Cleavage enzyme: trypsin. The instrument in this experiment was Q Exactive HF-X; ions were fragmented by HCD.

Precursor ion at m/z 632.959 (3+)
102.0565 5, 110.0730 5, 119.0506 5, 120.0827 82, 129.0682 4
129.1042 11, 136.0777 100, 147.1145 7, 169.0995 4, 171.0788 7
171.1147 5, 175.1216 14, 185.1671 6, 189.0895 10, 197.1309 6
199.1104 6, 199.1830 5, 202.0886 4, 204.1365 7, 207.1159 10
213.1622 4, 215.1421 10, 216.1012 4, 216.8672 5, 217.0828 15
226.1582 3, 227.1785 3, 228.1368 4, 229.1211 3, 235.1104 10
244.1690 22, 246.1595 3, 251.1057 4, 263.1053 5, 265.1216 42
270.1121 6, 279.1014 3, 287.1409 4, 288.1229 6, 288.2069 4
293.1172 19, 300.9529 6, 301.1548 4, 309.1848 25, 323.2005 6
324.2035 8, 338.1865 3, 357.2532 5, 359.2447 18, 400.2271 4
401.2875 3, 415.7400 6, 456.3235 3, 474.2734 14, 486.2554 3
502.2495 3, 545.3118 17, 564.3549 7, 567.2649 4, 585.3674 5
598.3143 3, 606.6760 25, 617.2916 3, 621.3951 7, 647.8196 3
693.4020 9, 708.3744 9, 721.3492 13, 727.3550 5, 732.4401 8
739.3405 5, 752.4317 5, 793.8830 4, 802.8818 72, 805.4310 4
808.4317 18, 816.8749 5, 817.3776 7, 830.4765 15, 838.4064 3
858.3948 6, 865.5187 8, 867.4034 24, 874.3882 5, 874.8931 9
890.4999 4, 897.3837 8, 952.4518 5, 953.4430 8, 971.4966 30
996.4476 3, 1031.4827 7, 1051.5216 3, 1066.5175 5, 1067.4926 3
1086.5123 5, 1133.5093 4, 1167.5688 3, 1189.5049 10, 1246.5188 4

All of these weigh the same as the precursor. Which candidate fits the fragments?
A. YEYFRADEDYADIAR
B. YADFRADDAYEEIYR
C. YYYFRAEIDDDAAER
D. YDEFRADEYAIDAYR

Candidate A, YEYFRADEDYADIAR. Matched b and y ion counts: 11 for A, 4 for B, 2 for C and 6 for D.

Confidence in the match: 0.99
Assignments: 102.0565 (imm(E)) | 120.0827 (imm(F)) | 136.0777 (imm(Y)) | 175.1216 (y1) | 207.1159 (internal YA-CO) | 229.1211 (internal DI) | 235.1104 (internal YA) | 246.1595 (y2) | 251.1057 (internal DY-CO) | 265.1216 (a2) | 279.1014 (internal DY) | 293.1172 (b2) | 359.2447 (y3) | 474.2734 (y4) | 545.3118 (y5) | 647.8196 (y11²⁺) | 708.3744 (y6) | 721.3492 (y12²⁺) | 793.8830 (y13-H2O²⁺) | 802.8818 (y13²⁺) | 858.3948 (y14-H2O²⁺) | 867.4034 (y14²⁺) | 952.4518 (y8) | 1189.5049 (b9)